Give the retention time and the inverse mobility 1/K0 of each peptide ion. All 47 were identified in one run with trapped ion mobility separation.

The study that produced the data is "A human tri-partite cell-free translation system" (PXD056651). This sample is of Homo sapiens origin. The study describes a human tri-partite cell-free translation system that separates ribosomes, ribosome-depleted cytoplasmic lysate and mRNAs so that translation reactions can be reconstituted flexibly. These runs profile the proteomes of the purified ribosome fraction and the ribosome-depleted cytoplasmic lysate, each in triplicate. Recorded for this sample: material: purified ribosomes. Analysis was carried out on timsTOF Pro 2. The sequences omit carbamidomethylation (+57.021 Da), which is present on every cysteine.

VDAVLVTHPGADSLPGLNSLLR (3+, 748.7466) RT 95.9 min; 1/K0 = 0.901
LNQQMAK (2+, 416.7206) RT 10.5 min; 1/K0 = 0.783
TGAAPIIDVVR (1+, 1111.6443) RT 65.8 min; 1/K0 = 1.357
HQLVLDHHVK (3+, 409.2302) RT 14.0 min; 1/K0 = 0.734
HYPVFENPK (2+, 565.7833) RT 31.8 min; 1/K0 = 0.909
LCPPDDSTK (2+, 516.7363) RT 18.4 min; 1/K0 = 0.843
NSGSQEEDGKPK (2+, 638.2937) RT 4.8 min; 1/K0 = 0.921
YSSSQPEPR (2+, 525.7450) RT 11.5 min; 1/K0 = 0.822
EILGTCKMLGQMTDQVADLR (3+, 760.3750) RT 47.9 min; 1/K0 = 0.939
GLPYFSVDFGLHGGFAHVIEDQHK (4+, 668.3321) RT 92.3 min; 1/K0 = 0.903
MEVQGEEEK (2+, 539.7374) RT 14.2 min; 1/K0 = 0.873
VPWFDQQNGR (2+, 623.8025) RT 55.0 min; 1/K0 = 0.904
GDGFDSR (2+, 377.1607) RT 12.2 min; 1/K0 = 0.724
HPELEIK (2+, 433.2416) RT 24.9 min; 1/K0 = 0.796
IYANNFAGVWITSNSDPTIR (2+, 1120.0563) RT 91.1 min; 1/K0 = 1.217
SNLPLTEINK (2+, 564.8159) RT 53.1 min; 1/K0 = 0.884
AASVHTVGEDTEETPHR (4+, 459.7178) RT 17.3 min; 1/K0 = 0.767
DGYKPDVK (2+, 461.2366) RT 14.7 min; 1/K0 = 0.803
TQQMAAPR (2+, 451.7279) RT 13.6 min; 1/K0 = 0.770
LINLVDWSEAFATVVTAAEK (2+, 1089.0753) RT 105.8 min; 1/K0 = 1.239
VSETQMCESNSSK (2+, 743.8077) RT 14.1 min; 1/K0 = 0.953
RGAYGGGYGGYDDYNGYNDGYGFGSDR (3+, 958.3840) RT 57.9 min; 1/K0 = 0.982
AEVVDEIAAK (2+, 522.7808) RT 40.1 min; 1/K0 = 0.842
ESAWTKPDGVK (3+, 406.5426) RT 24.2 min; 1/K0 = 0.750
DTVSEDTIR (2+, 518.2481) RT 25.1 min; 1/K0 = 0.850
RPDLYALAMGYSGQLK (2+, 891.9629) RT 80.6 min; 1/K0 = 1.120
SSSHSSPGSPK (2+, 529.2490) RT 5.2 min; 1/K0 = 0.801
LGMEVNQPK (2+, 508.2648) RT 32.3 min; 1/K0 = 0.811
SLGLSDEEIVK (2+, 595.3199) RT 58.7 min; 1/K0 = 0.924
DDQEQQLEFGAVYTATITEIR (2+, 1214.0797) RT 103.6 min; 1/K0 = 1.267
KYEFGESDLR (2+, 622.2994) RT 36.0 min; 1/K0 = 0.952
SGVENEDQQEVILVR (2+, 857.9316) RT 56.1 min; 1/K0 = 1.055
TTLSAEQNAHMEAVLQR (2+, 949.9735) RT 49.5 min; 1/K0 = 1.177
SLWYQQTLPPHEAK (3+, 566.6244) RT 56.6 min; 1/K0 = 0.828
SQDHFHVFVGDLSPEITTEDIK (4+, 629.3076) RT 80.4 min; 1/K0 = 0.917
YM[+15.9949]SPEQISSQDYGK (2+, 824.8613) RT 36.5 min; 1/K0 = 1.030
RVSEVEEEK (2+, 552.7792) RT 9.2 min; 1/K0 = 0.884
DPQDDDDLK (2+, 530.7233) RT 16.2 min; 1/K0 = 0.850
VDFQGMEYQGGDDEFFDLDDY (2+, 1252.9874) RT 104.8 min; 1/K0 = 1.252
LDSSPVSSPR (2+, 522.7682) RT 23.5 min; 1/K0 = 0.820
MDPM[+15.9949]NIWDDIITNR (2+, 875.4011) RT 100.3 min; 1/K0 = 1.065
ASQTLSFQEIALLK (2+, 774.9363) RT 91.4 min; 1/K0 = 1.071
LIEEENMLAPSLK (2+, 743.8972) RT 71.6 min; 1/K0 = 1.008
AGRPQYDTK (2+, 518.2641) RT 8.9 min; 1/K0 = 0.844
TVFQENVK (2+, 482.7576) RT 28.9 min; 1/K0 = 0.820
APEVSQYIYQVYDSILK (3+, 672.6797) RT 104.6 min; 1/K0 = 0.890
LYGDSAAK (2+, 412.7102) RT 13.7 min; 1/K0 = 0.762